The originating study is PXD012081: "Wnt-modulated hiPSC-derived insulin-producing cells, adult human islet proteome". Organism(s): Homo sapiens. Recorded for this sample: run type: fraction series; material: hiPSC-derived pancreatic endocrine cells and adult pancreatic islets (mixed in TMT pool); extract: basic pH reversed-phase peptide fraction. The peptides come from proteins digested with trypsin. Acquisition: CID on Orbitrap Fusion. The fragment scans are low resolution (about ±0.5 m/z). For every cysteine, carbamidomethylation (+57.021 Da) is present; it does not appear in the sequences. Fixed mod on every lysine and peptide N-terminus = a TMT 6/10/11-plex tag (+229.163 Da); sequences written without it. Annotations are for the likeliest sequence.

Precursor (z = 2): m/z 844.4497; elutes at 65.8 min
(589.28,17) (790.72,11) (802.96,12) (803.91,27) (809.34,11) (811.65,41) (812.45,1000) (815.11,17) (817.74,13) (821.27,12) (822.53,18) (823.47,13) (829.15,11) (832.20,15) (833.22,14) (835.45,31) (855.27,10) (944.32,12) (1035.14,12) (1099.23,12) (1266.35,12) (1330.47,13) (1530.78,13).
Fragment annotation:
b7: 944.32
precursor-18^2: 835.45
Call: QSGSPEEM[Oxidation]VLLPR, 0.90
Formula: C69[13C]4H123N18[15N]O24S; Precursor error: +2.1 ppm; Matched intensity: 3%; Bonds covered: 1 of 12; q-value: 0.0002; Protein match: Intermembrane lipid transfer protein VPS13C (VPS13C, Q709C8); Position in protein: 2992-3004; Species: Homo sapiens; Order not shown by the fragments: Q1-E7, M8-R13